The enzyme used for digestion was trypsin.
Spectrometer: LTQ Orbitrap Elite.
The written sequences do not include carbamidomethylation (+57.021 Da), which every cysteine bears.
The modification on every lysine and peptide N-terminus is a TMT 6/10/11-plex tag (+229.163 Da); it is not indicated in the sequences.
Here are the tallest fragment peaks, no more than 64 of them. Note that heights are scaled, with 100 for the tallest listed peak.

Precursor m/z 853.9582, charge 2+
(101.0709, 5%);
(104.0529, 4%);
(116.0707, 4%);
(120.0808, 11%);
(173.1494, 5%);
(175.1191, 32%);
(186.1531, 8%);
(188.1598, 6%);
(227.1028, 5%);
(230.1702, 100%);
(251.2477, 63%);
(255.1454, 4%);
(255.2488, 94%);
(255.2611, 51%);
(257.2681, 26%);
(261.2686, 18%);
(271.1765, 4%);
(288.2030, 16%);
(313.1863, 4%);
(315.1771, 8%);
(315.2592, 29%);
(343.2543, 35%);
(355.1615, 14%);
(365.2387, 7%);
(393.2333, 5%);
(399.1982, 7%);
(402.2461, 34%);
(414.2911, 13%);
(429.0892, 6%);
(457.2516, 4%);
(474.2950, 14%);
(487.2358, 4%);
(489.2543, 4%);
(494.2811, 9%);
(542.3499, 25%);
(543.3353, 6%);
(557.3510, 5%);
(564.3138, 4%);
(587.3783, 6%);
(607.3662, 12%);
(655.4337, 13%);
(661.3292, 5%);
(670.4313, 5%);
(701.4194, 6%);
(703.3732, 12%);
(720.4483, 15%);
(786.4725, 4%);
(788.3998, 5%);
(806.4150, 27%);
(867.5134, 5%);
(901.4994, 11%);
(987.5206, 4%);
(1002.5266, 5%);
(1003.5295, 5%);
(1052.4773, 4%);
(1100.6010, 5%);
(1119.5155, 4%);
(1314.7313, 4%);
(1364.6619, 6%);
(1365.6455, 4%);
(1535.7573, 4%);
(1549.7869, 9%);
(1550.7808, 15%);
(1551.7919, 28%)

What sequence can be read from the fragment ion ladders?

Neutral mass 1705.902 Da (precursor m/z 853.9582, 2+).

y fragments, read from the C-terminus, starting with one water and one proton (19.018):
y1 175.1191: +156.1013 = R
y2 288.2030: +113.0839 = L/I
y4 564.3138: +276.1108 = a gap consistent with E + F
y6 806.4150: +242.1012 = a gap consistent with N + Q
y8 1052.4773: +246.0623 = a gap consistent with D + M
y? 1364.6619: +312.1846 = perhaps R + R
Last y ion to MH+: 342.25 = L/I with the terminal +229.16

Beginning at a proton (1.007), read the b ions from the N-terminus:
b1 343.2543: +342.2470 = L/I with the terminal +229.16
b2 414.2911: +71.0368 = A
b3 542.3499: +128.0588 = Q
b4 655.4337: +113.0838 = L/I
b5 786.4725: +131.0388 = M
b6 901.4994: +115.0269 = D

These steps get as far as LAQLMD{242.1012}{276.1108}LR, leaving the gaps open. Read L as L or I.

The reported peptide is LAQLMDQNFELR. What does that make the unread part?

242.1012: QN, 242.102 by calculation
276.1108: FE, 276.111 by calculation
Total: 1705.902 Da calculated, 1705.902 Da from the precursor.

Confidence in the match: 99%
Assigned peaks: 101.07 is immonium Q; 104.05 is immonium M; 120.08 is immonium F; 175.12 is y1; 230.17 is tag ion; 271.18 is y2-NH3; 288.20 is y2; 313.19 is internal AQL; 315.26 is a1; 343.25 is b1; 414.29 is b2; 542.35 is b3; 564.31 is y4; 655.43 is b4; 661.33 is y5-NH3; 786.47 is b5; 788.40 is y6-H2O; 806.42 is y6; 901.50 is b6; 1052.48 is y8; 1364.66 is y11
Probable co-eluting peptide: YTILFPEQLTPR [z=2] - 494.28 is b2; 607.37 is b3; 720.45 is b4; 867.51 is b5; 987.52 is y8